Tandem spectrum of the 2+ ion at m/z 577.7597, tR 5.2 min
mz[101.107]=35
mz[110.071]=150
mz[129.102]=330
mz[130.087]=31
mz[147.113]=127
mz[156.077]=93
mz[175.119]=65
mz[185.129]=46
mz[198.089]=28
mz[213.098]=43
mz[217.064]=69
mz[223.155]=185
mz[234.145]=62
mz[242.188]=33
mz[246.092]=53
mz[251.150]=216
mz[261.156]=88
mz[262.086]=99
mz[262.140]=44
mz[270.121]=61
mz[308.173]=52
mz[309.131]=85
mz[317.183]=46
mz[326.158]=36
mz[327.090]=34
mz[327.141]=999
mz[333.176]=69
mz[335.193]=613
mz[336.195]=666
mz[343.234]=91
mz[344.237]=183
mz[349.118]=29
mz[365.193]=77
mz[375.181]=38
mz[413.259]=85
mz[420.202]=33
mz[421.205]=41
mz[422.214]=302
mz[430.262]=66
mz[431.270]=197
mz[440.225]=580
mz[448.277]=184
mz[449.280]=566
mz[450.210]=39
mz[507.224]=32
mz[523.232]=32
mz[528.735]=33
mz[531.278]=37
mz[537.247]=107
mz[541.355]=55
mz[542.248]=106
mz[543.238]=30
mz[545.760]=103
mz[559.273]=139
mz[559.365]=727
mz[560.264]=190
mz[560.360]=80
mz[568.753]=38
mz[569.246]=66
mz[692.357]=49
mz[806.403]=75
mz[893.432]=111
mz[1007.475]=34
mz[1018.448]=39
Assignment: M[Oxidation]NSNDSTKNK (good)
Mods: oxidation on M1
Molecular formula: C43H75N15O20S
Matched intensity: 14%
Bonds covered: 6 of 9
Protein match: Transposase IS3/IS911 family protein (Amuc_0127, B2ULS7)
Protein positions: 1-10
Precursor neutral mass: 1153.505 Da
Residues the ladder does not order: D5-K8
Ion assignments: 147.11 [y1] | 261.16 [y2] | 692.36 [y6] | 806.40 [y7] | 893.43 [y8] | 1007.48 [y9] | 262.09 [b2] | 349.12 [b3] | 129.10 [y1-H2O] | 130.09 [y1-NH3] | 198.09 [b2-CH4SO] | 545.76 [parent-CH4SO²⁺] | 568.75 [parent-H2O²⁺] | 569.25 [parent-NH3²⁺] | 101.11 [imm K]

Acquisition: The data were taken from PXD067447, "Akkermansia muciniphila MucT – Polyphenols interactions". The sample was sourced from Akkermansia muciniphila ATCC BAA-835. Recorded for this sample: strain: MucT (ATCC BAA-835); material: cells; medium: basal medium; treatment: vehicle control; time: 21 h. Proteolytic enzyme: trypsin. Acquired on Orbitrap Exploris 480 with HCD.